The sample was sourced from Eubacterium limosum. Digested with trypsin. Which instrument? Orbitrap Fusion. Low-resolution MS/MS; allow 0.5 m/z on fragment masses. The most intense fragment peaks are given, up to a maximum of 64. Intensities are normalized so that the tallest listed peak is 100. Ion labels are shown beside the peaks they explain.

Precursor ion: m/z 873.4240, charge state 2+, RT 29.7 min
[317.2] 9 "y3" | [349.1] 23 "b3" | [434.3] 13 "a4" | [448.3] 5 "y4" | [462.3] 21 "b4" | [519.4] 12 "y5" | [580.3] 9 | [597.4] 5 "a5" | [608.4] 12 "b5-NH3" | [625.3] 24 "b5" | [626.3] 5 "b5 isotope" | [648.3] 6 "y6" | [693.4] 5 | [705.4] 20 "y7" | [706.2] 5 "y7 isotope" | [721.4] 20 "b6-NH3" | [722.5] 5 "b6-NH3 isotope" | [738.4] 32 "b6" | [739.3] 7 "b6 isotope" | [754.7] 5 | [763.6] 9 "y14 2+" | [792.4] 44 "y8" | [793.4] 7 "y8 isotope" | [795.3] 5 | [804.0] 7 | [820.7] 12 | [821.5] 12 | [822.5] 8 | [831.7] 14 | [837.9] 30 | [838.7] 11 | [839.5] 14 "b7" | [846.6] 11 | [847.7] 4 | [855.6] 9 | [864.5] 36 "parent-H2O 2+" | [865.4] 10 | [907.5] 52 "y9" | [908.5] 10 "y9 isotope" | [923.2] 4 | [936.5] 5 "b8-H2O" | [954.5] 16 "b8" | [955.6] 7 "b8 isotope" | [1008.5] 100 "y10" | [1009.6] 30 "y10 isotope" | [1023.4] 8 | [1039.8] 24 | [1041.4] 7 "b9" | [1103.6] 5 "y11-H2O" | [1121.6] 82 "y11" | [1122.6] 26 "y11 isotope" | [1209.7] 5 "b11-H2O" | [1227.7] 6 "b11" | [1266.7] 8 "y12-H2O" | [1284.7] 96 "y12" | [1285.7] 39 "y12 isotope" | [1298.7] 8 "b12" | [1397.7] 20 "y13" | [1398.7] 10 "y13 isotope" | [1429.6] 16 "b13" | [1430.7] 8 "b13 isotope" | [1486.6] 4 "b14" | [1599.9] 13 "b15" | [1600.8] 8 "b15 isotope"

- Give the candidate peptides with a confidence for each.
  YGQIYLTDSGEAMGIK
Confidence: 0.99